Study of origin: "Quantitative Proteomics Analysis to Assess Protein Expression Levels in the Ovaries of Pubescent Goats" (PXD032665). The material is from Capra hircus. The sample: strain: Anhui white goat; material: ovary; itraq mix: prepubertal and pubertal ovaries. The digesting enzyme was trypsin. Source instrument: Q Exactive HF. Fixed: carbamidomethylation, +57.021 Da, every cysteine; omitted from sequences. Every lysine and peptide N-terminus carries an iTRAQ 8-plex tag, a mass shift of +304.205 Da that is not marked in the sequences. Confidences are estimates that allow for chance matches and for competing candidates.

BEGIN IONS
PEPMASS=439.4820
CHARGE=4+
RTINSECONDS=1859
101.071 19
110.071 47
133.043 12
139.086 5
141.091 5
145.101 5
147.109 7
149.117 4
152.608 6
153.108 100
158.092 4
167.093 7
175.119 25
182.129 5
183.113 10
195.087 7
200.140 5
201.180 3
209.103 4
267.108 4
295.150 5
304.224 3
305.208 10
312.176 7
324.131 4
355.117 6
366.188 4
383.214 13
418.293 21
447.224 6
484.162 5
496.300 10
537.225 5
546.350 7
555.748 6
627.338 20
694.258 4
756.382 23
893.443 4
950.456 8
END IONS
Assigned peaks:
m/z 175.119: y1 +R
m/z 312.176: y2 +H
m/z 383.214: y3 +A
m/z 496.300: y4 +L
m/z 627.338: y5 +M
m/z 756.382: y6 +E
m/z 893.443: y7 +H
m/z 447.224: y7(2+)
m/z 950.456: y8 +G
m/z 555.748: y9(2+) +C
m/z 418.293: b1 +L
m/z 546.350: b2 +Q
m/z 158.092: y1-NH3
m/z 295.150: y2-NH3
m/z 366.188: y3-NH3
m/z 167.093: int. GH-CO
m/z 195.087: int. GH
m/z 209.103: int. AH
m/z 267.108: int. HE
m/z 324.131: int. GHE
m/z 355.117: int. CGH
m/z 484.162: int. CGHE
m/z 101.071: imm. Q
m/z 110.071: imm. H
m/z 133.043: imm. C(cam)
Candidate: LQVCGHEMLAHR
Chance of being right: 0.99
Modified residues: only the fixed ones
Chemical formula: C67[13C]7H123N24[15N]O20S2
Explained intensity: 61%
Protein match: Influenza virus NS1A binding protein (IVNS1ABP, A0A8C2Y4G3)
Residues: 36-47
Taxon: Capra hircus